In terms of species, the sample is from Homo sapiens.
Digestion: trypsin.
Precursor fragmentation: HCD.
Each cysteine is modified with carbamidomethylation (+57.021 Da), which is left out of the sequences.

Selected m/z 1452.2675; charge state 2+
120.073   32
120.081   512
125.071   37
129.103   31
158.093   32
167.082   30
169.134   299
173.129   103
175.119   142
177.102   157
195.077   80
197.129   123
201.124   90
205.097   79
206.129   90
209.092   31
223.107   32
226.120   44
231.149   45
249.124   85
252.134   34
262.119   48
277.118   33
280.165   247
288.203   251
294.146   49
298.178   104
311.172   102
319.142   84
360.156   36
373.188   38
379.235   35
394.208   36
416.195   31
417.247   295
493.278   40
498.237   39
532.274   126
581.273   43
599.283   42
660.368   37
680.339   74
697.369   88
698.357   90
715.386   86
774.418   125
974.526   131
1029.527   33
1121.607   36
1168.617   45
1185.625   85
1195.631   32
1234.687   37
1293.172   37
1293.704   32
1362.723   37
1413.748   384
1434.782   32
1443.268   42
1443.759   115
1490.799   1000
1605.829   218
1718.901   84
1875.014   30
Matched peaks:
175.12: y1
288.20: y2
417.25: y3
532.27: y4
660.37: y5
774.42: y6
974.53: y8
1121.61: y9
1234.69: y10
1362.72: y11
1490.80: y13
1605.83: y14
1718.90: y15
1875.01: y17
205.10: b2
319.14: b3
416.20: b4
715.39: b7
1029.53: b10
1185.63: b12
1413.75: b14
158.09: y1-17
498.24: b5-17
599.28: b6-17
697.37: b7-18
698.36: b7-17
1168.62: b12-17
177.10: a2
1443.27: parent-18^2
1443.76: parent-17^2
169.13: internal PV-28
173.13: internal VT-28
197.13: internal PV
201.12: internal VT
262.12: internal FN
280.17: internal PVT-18
298.18: internal PVT
311.17: internal NPV
120.08: imm F
Best candidate: GFNPVTVNSLGVLN(deam)GAQLFSLNKDELR 99%
Mods: deamidation on N14 | Explained intensity: 84% | Protein match: Epidermal growth factor receptor kinase substrate 8 (EPS8, Q12929) | Location: 738-764 | Measured neutral mass: 2902.520 Da | Residues whose order the peaks leave open: G1-F2, V5-V7, N8-L10, G11-V12, G15-A16, S20-L21